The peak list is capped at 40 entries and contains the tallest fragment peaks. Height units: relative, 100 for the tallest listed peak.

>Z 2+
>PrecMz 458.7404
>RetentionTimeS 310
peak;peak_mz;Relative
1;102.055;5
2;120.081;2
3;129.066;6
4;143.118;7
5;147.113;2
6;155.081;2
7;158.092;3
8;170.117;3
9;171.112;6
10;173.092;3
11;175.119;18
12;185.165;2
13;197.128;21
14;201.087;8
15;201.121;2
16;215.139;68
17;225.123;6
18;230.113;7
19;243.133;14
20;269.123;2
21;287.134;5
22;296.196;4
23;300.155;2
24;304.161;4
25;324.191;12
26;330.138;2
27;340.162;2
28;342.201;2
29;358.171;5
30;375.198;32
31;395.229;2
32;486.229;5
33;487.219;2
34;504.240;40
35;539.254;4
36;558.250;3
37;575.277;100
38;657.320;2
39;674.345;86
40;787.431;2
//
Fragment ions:
175.119	y1+
304.161	y2+
375.198	y3+
504.240	y4+
575.277	y5+
674.345	y6+
787.431	y7+
243.133	b2+
342.201	b3+
158.092	y1-NH3+
287.134	y2-NH3+
358.171	y3-NH3+
486.229	y4-H2O+
558.250	y5-NH3+
657.320	y6-NH3+
225.123	b2-H2O+
324.191	b3-H2O+
395.229	b4-H2O+
102.055	a1+
215.139	a2+
143.118	internal VA-CO
171.112	internal VA
173.092	internal AE-CO
201.087	internal AE
300.155	internal VAE
Leading candidate: EIVAEAER
Conf.: very high, 99%
Modified residues: none
Elemental formula: C38H65N11O15
Monoisotopic mass: 915.4662 Da
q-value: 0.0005
Measured neutral mass: 915.466 Da
Order taken from the database: none

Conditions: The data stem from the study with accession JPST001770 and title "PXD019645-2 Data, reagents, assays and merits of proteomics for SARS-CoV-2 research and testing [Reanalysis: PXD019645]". Digestion was done with trypsin. Spectra from Orbitrap Fusion Lumos.